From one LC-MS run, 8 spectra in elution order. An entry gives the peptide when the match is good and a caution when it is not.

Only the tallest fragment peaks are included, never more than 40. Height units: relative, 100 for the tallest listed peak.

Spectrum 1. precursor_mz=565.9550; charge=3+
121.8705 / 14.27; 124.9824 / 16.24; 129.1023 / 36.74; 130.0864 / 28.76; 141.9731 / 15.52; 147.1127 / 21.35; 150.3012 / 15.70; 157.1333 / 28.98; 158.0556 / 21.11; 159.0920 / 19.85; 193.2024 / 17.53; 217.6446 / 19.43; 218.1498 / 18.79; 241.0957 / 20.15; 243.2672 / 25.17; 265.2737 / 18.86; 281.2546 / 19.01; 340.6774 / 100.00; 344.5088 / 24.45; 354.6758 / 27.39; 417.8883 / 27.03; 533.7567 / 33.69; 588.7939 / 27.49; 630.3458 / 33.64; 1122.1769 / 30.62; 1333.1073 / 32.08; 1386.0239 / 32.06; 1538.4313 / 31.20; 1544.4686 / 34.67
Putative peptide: LRGEDHAWTPDSIAK
Probability correct: 0.90
Elemental formula: C74H114N22O24 | Precursor error: +3.3 ppm | Matched intensity: 28% | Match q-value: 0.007 | Order taken from the database: L1-H6, A7-T9, P10-I13
Assignments:
129.1023: y1-H2O
533.7567: b9^2
630.3458: y6
130.0864: y1-NH3
354.6758: b6^2
147.1127: y1
159.0920: W immonium
218.1498: y2

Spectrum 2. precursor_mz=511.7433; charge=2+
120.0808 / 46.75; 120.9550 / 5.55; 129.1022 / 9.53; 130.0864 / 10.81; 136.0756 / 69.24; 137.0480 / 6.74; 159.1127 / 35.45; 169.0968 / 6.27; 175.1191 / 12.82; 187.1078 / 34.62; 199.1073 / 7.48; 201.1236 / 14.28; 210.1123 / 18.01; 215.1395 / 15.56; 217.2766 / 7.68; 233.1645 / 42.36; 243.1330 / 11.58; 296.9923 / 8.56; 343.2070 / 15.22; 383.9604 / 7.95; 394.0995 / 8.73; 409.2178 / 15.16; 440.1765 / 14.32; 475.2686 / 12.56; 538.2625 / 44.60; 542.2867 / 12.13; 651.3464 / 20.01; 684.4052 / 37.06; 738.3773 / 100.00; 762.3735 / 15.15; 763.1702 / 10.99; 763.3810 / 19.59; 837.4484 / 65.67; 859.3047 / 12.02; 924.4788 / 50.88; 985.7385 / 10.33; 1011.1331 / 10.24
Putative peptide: not identified

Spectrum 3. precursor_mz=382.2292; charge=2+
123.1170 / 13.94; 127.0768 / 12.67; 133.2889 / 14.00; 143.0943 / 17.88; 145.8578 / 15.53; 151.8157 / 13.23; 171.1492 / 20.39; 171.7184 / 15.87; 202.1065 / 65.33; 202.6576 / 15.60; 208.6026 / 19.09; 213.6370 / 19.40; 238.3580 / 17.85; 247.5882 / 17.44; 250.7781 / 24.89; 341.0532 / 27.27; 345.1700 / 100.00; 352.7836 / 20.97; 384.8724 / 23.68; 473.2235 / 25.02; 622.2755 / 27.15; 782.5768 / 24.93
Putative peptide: not identified

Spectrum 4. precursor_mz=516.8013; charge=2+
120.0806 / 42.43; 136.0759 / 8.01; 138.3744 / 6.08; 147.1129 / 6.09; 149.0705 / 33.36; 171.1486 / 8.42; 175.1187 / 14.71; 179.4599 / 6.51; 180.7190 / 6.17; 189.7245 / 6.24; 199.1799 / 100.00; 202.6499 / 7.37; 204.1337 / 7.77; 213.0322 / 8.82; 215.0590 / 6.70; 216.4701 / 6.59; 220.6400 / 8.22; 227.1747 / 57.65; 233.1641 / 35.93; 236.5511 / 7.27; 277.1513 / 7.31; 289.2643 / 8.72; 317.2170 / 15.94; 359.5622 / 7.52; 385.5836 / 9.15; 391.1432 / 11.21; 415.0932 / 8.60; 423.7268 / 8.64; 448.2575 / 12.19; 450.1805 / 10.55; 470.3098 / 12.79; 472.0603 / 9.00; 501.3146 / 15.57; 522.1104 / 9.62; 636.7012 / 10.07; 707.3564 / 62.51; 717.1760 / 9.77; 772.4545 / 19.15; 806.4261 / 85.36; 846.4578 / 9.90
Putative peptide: no reliable match

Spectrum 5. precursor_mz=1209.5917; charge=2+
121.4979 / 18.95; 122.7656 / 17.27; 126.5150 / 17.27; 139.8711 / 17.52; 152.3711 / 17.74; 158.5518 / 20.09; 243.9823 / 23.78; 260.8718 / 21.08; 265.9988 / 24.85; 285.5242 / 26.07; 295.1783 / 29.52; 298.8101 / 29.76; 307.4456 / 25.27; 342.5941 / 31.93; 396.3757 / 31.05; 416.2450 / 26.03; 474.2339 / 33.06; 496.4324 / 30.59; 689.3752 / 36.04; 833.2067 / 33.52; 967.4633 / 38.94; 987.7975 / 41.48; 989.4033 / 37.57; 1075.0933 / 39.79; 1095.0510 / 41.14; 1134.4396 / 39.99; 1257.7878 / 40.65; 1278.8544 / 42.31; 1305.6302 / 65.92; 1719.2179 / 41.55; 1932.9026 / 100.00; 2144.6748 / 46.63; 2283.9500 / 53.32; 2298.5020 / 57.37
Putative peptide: none found

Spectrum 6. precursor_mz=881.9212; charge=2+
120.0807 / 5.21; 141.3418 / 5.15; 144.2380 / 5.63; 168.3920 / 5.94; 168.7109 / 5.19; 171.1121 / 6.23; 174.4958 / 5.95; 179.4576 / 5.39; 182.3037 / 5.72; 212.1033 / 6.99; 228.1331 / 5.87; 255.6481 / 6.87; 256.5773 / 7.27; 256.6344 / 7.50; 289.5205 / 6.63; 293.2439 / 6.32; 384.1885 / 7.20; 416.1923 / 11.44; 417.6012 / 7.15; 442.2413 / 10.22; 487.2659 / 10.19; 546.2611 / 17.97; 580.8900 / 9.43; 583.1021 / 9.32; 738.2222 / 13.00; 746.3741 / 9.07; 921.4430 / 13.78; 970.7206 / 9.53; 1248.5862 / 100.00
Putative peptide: VGGGPFPTELFDAQGDR
Probability correct: 0.60
Assignments:
1248.5862: y11
546.2611: y5
921.4430: y8
212.1033: int. GGP
120.0807: F immonium

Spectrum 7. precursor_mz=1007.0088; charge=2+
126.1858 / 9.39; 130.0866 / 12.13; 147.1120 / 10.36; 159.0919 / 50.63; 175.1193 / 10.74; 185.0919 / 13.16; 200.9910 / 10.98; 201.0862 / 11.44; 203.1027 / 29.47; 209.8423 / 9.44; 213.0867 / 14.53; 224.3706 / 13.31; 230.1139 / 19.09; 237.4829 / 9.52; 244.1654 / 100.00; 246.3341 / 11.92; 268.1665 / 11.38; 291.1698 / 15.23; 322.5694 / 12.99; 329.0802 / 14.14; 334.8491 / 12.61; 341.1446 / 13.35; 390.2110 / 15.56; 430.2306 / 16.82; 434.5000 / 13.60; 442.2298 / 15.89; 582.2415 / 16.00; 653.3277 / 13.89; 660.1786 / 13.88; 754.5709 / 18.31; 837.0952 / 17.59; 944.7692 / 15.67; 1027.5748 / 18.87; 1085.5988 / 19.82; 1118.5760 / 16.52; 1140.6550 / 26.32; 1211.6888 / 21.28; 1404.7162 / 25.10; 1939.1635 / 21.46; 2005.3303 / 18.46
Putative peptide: GATEAEDQALELELLADPK
Probability correct: 0.90
Elemental formula: C86H141N21O34 | Precursor error: +4.0 ppm | Matched intensity: 34% | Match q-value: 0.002 | Order taken from the database: G1-T3, E4-Q8, E11-L15, A16-D17
Assignments:
244.1654: y2
1140.6550: y10
1211.6888: y11
230.1139: b3
1027.5748: y9
430.2306: y4
442.2298: int. QALE
341.1446: b4-H2O
130.0866: y1-NH3
147.1120: y1

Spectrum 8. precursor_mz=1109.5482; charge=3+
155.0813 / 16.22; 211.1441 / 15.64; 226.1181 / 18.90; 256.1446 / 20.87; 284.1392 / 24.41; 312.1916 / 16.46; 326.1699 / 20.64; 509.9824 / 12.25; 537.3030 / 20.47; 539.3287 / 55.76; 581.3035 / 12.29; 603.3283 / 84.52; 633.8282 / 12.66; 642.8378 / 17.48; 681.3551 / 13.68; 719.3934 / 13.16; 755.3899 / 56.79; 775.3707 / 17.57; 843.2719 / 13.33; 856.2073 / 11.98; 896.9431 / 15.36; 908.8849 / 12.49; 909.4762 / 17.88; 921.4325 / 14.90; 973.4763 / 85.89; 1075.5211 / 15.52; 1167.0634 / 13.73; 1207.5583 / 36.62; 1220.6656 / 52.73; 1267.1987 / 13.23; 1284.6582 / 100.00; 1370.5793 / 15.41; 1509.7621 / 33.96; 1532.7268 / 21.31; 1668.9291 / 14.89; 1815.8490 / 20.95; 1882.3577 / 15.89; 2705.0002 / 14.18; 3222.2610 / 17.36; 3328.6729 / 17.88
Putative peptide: none found

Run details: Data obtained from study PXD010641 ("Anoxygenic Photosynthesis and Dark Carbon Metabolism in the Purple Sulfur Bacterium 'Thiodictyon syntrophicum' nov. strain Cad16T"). The biological source of the sample is Candidatus Thiodictyon syntrophicum str. Cad16. Purple sulfur bacterium str. Cad16T cultures were incubated in dialysis bags in the Lake Cadagno chemocline for three months. Samples were taken during day (light) and night (dark) to compare the proteome by label-free quantitative proteomics. Experimental condition: strain: Cad16T; genome: GCA_002813775.1; material: cells from in situ dialysis bag culture; medium: autotrophic Pfennig's medium II; setting: Lake Cadagno chemocline, in situ. Proteolysis was carried out with trypsin. Setup: Q Exactive, HCD.